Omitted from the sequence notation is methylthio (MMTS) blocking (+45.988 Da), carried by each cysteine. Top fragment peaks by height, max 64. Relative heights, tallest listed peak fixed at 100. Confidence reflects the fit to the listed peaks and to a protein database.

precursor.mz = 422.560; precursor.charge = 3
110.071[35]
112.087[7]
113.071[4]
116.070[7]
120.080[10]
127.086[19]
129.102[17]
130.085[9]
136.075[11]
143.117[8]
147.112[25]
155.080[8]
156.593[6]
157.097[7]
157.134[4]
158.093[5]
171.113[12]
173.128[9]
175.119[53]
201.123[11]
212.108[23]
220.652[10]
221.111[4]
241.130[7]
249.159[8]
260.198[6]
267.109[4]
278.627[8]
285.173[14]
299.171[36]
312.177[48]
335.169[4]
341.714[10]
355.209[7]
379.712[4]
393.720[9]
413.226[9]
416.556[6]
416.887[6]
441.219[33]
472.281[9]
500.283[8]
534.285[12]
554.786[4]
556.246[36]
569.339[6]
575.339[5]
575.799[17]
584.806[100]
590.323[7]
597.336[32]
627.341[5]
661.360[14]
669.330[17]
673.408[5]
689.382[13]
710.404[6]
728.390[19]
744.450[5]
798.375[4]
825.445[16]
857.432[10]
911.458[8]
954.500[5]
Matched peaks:
175.119: y1
312.177: y2
156.593: y2^2
441.219: y3
221.111: y3^2
556.246: y4
278.627: y4^2
669.330: y5
335.169: y5^2
798.375: y6
911.458: y7
534.285: y8^2
584.806: y9^2
355.209: b3
597.336: b5
299.171: b5^2
825.445: b7
413.226: b7^2
158.093: y1-17
212.108: y3-18^2
575.799: y9-18^2
171.113: a2
569.339: a5
416.556: precursor-18^3
416.887: precursor-17^3
267.109: int EH
500.283: int TRIE
110.071: imm. H
112.087: imm. R-17
Likeliest peptide: PTRIELDEHR
Confidence in the match: almost certain
Backbone bonds with an ion: 9 of 9 | Termini: one end was not made by the enzyme | Residues whose order the peaks leave open: none

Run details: Digestion was done with trypsin. Spectra were acquired by HCD fragmentation; the instrument was Orbitrap Exploris 480.